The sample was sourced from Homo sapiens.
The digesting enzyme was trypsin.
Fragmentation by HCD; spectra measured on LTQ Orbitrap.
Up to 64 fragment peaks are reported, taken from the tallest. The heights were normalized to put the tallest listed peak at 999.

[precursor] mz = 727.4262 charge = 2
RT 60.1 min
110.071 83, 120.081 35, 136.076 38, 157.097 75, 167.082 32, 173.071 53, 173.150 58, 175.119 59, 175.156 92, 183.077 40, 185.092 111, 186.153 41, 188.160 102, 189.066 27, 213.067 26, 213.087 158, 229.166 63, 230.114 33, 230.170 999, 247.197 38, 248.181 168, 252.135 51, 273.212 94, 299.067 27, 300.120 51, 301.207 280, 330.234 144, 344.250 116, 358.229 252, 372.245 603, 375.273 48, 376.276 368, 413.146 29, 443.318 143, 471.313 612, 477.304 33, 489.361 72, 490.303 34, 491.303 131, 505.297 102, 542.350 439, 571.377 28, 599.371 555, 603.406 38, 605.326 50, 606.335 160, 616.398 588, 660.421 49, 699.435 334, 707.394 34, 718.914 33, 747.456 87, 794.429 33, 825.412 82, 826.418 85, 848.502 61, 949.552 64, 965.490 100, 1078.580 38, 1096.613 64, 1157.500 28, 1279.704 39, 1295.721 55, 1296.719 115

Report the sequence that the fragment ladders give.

A neutral mass of 1452.838 Da follows from the precursor at m/z 727.4262 with charge 2+.

Starting from water plus a proton (19.018), the y series reads from the C-terminus:
y1 376.276: +357.258 = K(+229.16)
y2 489.361: +113.085 = L/I
y3 603.406: +114.045 = N
y4 660.421: +57.015 = G
y5 747.456: +87.035 = S
y6 848.502: +101.046 = T
y7 949.552: +101.050 = T
y8 1096.613: +147.061 = F
MH+ minus the last y ion: 357.23 = Q with the terminal +229.16

b ladder, starting at 1.007 for a proton, read from the N-terminus:
b1 358.229: +357.222 = Q with the terminal +229.16
b2 505.297: +147.068 = F
b4 707.394: +202.097 = possibly A + M, or C + V, or T + T
b5 794.429: +87.035 = S
b7 965.490: +171.061 = possibly G + N
b8 1078.580: +113.090 = L/I
Gap from the last b ion to MH+ - H2O: 357.25 = K(+229.16)

We match the spectrum to (tmt)-QFTTSGNLK(tmt), calculated mass 1452.834 Da. Telling L from I takes more than these masses.

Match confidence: very strong, 99%
Peak labels: whole tag (230.170) | y1 (376.276) | b1 (358.229) | a1 (330.234) | b2 (505.297) | b7 (965.490) | y5 (747.456) | y2 (489.361) | y7 (949.552) | y8 (1096.613) | y6 (848.502) | y4 (660.421) | y3 (603.406) | b8 (1078.580) | F immonium (120.081) | b4 (707.394) | p-NH3(2+) (718.914) | a2 (477.304) | b5 (794.429)